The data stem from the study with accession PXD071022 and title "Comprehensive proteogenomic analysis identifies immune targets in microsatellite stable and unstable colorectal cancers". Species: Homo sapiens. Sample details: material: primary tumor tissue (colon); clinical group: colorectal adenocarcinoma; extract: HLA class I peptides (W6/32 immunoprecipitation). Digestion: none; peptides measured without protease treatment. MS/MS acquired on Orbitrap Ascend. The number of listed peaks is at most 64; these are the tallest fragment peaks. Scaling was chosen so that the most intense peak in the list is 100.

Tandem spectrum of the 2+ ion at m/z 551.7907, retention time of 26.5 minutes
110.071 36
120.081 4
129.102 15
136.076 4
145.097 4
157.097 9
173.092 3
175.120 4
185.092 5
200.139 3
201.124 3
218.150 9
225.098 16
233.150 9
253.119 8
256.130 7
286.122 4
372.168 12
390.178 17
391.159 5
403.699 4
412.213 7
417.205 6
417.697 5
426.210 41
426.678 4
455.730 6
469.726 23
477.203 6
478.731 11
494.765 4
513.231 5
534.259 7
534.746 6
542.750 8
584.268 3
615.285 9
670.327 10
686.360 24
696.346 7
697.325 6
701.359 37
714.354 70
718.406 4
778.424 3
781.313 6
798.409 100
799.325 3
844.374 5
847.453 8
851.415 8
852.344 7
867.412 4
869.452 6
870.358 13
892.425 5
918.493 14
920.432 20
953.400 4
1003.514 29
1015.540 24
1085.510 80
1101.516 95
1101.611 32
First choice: SPAEQATTVKA
How sure: 90%
Elemental formula: C46H79N13O18 | Monoisotopic mass: 1101.5666 Da | Mass error: +0.2 ppm | Matched intensity: 10% | Backbone bonds with an ion: 7 of 10 | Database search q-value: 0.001 | Protein match: Proline and serine-rich protein 3 (PROSER3, Q2NL68) | Protein positions: 356-366 | Organism: Homo sapiens | Neutral mass: 1101.567 Da
Peaks accounted for:
157.097 → a2
185.092 → b2
200.139 → y2-H2O
201.124 → y2-NH3
218.150 → y2
256.130 → b3
513.231 → b5
584.268 → b6
718.406 → y7
847.453 → y8
918.493 → y9
1015.540 → y10